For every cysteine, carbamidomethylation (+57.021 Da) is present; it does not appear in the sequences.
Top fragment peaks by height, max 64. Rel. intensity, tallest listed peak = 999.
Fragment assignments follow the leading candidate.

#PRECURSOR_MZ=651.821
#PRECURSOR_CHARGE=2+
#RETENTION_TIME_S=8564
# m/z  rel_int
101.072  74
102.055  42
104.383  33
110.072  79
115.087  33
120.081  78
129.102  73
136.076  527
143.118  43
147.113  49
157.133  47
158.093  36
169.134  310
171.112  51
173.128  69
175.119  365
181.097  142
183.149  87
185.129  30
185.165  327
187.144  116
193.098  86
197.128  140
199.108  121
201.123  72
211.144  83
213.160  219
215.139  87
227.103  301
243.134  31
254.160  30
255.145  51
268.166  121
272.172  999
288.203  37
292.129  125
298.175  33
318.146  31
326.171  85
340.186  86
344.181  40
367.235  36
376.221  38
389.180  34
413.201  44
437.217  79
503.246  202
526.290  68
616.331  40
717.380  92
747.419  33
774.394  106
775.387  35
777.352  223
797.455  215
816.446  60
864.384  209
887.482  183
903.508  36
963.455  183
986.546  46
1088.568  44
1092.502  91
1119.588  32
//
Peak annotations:
175.119: y(1)
437.217: y(3)
777.352: y(6)
389.180: y(6)++
864.384: y(7)
963.455: y(8)
1092.502: y(9)
211.144: b(2)
340.186: b(3)
526.290: b(5)
158.093: y(1)-NH3
183.149: a(2)
326.171: int. PEV
413.201: int. PEVS
101.072: imm(Q)
102.055: imm(E)
120.081: imm(F)
Best match: LPEVSPQDFDR
Estimated confidence: firm, 99%
Mods: none
Formula: C57H87N15O20
Monoisotopic mass: 1301.6252 Da
Backbone bonds with an ion: 6 of 10
Protein match: NAD(P)H binding domain of trans-2-enoyl-CoA reductase (L490_2504, A0ABR4REE2)
Residues: 112-122
Precursor neutral mass: 1301.627 Da
Stretches of unproven order: L1-P2, P6-D8, F9-D10

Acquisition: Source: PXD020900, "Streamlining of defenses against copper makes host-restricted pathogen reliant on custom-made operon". The sample was obtained from Bordetella bronchiseptica. Experimental condition: material: cells; medium: Stainer-Scholte medium. The proteins underwent trypsin digestion. The spectra were recorded on Q Exactive.